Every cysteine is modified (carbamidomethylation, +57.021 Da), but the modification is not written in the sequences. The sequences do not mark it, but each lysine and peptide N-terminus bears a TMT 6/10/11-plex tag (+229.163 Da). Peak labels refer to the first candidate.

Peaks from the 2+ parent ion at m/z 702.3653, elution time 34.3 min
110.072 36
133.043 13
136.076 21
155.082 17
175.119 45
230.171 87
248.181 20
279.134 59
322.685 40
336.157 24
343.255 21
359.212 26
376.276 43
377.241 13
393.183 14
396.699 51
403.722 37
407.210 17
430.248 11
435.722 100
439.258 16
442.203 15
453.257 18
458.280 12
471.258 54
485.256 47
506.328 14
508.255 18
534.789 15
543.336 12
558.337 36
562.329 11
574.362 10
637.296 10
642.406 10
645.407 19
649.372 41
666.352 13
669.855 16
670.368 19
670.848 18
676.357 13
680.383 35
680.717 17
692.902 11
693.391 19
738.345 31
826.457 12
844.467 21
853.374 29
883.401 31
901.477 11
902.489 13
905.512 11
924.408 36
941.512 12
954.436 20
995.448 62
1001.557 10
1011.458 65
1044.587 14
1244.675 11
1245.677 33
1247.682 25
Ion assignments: 279.134: y2 | 336.157: y3 | 343.255: b1 | 458.280: b2 | 676.357: b4 | 407.210: b5(2+) | 435.722: b6(2+) | 485.256: b7(2+) | 534.789: b8(2+) | 905.512: b7-CH4SO | 670.368: prec-CH4SO(2+) | 110.072: immonium H | 136.076: immonium Y | 230.171: intact tag
Leading candidate: IDAM[+15.9949]HGVVGPY 0.99
Calculated mass: 1402.7118 Da | Precursor mass error: +3.0 ppm | Bond coverage: 8 of 10 | Organism: Rattus norvegicus | Cleavage: one end was not made by the enzyme | Order not fixed by the main ion series: A3-M4, P10-Y11

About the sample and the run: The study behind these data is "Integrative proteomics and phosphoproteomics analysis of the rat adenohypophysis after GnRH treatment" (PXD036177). In terms of species, the sample is from Rattus norvegicus. Conditions of this sample: material: adenohypophysis; multiplexed conditions: negative control and GnRH (gonadorelin) treated. The peptides result from digestion with trypsin. MS2 spectra: HCD, acquired on Q Exactive HF.